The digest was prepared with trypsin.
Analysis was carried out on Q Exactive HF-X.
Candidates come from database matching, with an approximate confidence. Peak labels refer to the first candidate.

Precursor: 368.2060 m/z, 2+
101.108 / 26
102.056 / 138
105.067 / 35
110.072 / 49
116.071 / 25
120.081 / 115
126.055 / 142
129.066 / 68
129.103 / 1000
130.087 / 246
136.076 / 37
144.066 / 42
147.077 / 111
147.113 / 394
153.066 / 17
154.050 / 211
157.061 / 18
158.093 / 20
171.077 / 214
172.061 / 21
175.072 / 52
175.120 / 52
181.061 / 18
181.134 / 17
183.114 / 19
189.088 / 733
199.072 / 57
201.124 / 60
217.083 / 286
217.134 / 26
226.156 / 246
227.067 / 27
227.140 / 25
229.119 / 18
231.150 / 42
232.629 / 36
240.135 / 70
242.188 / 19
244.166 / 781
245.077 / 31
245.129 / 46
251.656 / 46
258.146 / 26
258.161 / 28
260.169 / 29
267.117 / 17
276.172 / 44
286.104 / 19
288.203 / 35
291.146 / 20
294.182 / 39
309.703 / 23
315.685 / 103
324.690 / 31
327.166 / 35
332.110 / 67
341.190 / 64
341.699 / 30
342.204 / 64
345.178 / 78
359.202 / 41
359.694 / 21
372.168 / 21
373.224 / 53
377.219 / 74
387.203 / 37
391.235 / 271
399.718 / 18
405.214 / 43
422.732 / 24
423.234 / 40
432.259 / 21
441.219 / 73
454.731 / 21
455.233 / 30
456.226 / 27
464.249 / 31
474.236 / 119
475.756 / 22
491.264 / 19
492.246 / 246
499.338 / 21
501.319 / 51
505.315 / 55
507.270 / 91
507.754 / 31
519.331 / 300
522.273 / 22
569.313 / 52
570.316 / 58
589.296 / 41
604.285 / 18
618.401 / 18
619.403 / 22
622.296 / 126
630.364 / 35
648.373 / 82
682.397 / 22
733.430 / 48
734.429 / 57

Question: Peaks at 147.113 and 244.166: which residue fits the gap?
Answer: The spacing comes out at 97.053. That corresponds to proline (P), residue mass 97.053.

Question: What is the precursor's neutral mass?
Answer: First m/z − 1.00728, then × 2: 734.397 Da.

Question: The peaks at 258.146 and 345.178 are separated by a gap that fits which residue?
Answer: The match is serine (S): gap 87.032, residue mass 87.032.

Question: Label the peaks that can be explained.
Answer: 147.113 is y1, 244.166 is y2, 391.235 is y3, 648.373 is y6, 324.690 is y6^2+, 258.146 is b3, 345.178 is b4, 492.246 is b5, 589.296 is b6, 129.103 is y1-18, 130.087 is y1-17, 226.156 is y2-18, 227.140 is y2-17, 373.224 is y3-18, 630.364 is y6-18, 315.685 is y6-18^2+, 240.135 is b3-18, 327.166 is b4-18, 474.236 is b5-18, 464.249 is a5, 359.202 is precursor-18^2+, 359.694 is precursor-17^2+, 405.214 is internal VASF, 101.108 is imm. K, 120.081 is imm. F

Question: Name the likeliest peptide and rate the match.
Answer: SVASFPK
Estimated confidence: very likely, 90%

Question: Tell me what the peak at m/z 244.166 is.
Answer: The ion at m/z 244.166 is y2, corresponding to the last 2 residues (PK), charge 1+.

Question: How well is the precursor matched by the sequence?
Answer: The error is +1.6 ppm, given a calculated m/z of 368.2054.

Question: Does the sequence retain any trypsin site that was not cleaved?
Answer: None present.

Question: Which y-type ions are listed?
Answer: y1, y2, y3 and y6.